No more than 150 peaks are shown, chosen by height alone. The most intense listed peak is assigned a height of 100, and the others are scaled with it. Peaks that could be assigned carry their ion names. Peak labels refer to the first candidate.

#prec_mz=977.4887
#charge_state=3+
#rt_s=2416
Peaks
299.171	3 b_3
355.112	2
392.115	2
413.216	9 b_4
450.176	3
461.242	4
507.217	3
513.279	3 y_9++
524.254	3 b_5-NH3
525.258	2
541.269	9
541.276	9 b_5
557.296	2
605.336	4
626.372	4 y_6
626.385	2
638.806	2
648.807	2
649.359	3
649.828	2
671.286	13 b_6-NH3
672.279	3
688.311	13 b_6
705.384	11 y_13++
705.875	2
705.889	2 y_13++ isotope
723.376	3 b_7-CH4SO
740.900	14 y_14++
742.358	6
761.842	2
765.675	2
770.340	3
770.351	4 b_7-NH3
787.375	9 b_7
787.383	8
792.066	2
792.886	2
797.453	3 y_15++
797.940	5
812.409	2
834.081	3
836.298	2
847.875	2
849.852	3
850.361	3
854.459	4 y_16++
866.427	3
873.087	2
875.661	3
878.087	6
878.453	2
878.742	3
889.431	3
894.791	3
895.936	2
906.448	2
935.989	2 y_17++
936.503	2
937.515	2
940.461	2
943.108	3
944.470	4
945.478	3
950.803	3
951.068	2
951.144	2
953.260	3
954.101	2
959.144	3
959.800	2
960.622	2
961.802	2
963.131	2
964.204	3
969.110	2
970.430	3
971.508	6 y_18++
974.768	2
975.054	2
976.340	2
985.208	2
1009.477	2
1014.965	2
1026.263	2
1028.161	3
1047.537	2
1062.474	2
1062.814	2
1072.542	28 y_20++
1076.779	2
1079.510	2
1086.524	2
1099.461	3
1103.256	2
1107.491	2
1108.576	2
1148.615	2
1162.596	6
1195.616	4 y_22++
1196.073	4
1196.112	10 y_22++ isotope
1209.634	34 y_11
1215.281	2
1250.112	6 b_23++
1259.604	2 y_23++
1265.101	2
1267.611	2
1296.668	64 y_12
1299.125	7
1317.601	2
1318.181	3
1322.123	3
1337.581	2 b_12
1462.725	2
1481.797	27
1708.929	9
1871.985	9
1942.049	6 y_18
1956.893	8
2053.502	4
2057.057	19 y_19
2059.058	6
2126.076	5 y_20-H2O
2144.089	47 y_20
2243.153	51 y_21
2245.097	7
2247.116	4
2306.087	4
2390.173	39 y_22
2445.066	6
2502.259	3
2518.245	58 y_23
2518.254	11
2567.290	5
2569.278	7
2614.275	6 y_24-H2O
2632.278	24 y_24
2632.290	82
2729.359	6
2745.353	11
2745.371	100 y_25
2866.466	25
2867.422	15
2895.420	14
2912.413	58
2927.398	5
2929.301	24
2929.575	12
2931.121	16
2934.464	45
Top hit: GQINQM(ox)VSDAYNIALSPSNERPPVTGR
Probability: 0.99
Competing matches: -
Modifications: oxidation on M6 | Elemental formula: C123H200N38O43S | Calculated mass: 2929.4352 Da | Error: +3.1 ppm | Explained intensity: 48% | Precursor neutral mass: 2929.444 Da | Order not fixed by the main ion series: G1-Q2, P17-S18, N19-R21, V24-R27

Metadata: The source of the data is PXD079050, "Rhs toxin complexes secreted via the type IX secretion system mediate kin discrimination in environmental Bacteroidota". The sample material stems from Chryseobacterium nematophagum. Sample details: material: culture supernatant (secreted proteins); time: overnight culture; extract: TCA precipitation. The digesting enzyme was trypsin. Instrument for these spectra: timsTOF HT.